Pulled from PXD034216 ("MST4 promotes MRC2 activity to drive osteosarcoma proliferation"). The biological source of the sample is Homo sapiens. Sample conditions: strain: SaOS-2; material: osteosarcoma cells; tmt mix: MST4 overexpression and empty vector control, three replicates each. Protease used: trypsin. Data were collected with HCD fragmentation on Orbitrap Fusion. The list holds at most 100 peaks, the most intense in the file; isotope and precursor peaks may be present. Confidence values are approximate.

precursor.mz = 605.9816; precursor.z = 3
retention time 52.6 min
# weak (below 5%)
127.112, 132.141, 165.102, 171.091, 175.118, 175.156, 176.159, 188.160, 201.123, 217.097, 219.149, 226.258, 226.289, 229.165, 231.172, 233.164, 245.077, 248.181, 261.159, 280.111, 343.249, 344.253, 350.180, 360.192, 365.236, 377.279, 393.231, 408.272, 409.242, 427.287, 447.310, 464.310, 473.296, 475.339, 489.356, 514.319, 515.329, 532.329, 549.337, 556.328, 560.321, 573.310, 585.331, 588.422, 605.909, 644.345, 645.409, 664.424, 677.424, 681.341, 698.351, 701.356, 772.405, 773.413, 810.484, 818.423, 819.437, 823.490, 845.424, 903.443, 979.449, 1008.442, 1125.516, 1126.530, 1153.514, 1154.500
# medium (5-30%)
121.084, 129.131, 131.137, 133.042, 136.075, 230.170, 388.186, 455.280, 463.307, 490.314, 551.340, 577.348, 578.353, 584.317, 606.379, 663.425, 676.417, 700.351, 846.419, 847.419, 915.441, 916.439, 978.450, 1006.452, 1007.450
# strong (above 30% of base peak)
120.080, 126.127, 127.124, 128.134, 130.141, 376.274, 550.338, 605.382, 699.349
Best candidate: [TMT6plex]-PQEDFC[Carbamidomethyl]FLSSK[TMT6plex]
Estimated probability: 99%
Modifications: a TMT 6/10/11-plex tag on the N-terminus, carbamidomethylation on C6 and a TMT 6/10/11-plex tag on K11; Calculated mass: 1814.9279 Da; Intensity explained: 71%; Source protein: Zinc finger CCCH-type antiviral protein 1 (ZC3HAV1, Q7Z2W4); Residues: 716-726; Precursor neutral mass: 1814.923 Da; Residues whose order the peaks leave open: P1-Q2
Annotated peaks: 120.080: Imm-F, 121.084: Imm-F iso1, 126.127: reporter ion, 127.124: reporter ion, 128.134: reporter ion, 129.131: reporter ion, 130.141: reporter ion, 131.137: reporter ion, 132.141: reporter ion iso1, 133.042: Imm-C(cam), 201.123: int. LS, 230.170: tag ion, 231.172: tag ion iso1, 233.164: int. FL-CO, 245.077: int. ED, 261.159: int. FL, 376.274: y1, 377.279: y1 iso1, 427.287: a2, 455.280: b2, 463.307: y2, 464.310: y2 iso1, 532.329: y3-H2O, 550.338: y3, 551.340: y3 iso1, 556.328: a3, 584.317: b3, 645.409: y4-H2O, 663.425: y4, 664.424: y4 iso1, 699.349: b4, 700.351: b4 iso1, 701.356: b4 iso2, 810.484: y5, 818.423: a5, 846.419: b5, 847.419: b5 iso1, 978.450: a6, 979.449: a6 iso1, 1006.452: b6, 1007.450: b6 iso1, 1125.516: a7, 1153.514: b7